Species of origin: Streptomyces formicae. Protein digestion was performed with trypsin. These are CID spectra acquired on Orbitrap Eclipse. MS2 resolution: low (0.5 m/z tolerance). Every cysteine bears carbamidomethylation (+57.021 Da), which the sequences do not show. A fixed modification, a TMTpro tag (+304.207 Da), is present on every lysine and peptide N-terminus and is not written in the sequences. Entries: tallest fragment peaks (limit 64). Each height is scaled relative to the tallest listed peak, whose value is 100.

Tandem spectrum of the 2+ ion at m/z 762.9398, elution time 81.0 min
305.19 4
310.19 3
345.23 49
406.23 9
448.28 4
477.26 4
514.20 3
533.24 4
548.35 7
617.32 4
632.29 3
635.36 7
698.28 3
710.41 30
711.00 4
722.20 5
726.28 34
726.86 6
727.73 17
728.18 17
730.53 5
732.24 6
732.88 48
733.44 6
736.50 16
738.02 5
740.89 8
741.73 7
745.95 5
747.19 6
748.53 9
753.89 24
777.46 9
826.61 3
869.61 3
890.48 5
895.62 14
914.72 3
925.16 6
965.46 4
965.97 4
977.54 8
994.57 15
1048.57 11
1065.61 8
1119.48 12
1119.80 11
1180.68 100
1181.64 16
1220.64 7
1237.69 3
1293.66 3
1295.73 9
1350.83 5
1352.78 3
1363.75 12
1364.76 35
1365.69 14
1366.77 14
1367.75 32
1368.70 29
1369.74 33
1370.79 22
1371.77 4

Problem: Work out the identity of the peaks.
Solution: y3 +GLR (345.23) | y7 (777.46) | y8 +L (890.48) | y9 +S (977.54) | y10 +A (1048.57) | y11 +A (1119.80) | b1 +T (406.23) | b2 +A (477.26) | b3 +A (548.35) | b4 +S (635.36) | b5 +L (748.53) | b6 +F (895.62) | b7 +V (994.57) | b8 +A (1065.61) | b9 +D (1180.68) | b10 +G (1237.69) | b11 +L (1350.83) | y5-NH3 (514.20) | b4-H2O (617.32) | b5-H2O (730.53) | b10-NH3 (1220.64) | p-H2O++ (753.89) | b9 isotope (1181.64)

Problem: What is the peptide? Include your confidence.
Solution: TAASLFVADGLR
Posterior probability: 99%

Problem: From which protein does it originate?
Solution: Transcriptional regulator, TetR family (KY5_3407c, A0A291QAC8), residues 21 to 32.